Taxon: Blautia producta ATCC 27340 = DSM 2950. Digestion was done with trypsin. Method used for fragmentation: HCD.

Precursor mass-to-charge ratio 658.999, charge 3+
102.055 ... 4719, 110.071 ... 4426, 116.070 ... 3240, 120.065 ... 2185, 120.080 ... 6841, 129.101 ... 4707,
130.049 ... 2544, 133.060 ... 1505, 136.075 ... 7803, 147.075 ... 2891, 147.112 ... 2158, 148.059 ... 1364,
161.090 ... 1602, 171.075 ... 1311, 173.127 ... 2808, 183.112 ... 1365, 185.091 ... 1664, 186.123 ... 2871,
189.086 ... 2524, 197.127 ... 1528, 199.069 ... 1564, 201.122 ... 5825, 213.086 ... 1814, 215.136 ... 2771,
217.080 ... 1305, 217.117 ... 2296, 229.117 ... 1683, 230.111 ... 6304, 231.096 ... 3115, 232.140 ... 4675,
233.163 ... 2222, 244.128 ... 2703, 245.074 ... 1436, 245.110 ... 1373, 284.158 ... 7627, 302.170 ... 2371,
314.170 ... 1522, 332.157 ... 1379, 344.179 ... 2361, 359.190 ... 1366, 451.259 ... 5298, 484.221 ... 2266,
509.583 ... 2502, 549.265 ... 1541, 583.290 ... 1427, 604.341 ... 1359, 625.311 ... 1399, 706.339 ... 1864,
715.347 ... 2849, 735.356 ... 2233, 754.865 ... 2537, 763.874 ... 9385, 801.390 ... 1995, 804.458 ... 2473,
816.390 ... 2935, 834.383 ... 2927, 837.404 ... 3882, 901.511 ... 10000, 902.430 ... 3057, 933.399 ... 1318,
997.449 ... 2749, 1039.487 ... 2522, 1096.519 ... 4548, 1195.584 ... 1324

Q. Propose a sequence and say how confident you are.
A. STIFPSFVGHTFAVHDGR
ID confidence: 99%

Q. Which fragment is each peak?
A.
mz,ion
110.07,immonium H
120.08,immonium F
161.09,a2
171.08,b2-H2O
189.09,b2
232.14,y2
284.16,b3-H2O
302.17,b3
332.16,internal FPS
484.22,y4
583.29,y5
706.34,y13-H2O^2
715.35,y13^2
754.87,y14-H2O^2
763.87,y14^2
801.39,y7
837.40,y15^2
902.43,y8
1039.49,y9
1096.52,y10
1195.58,y11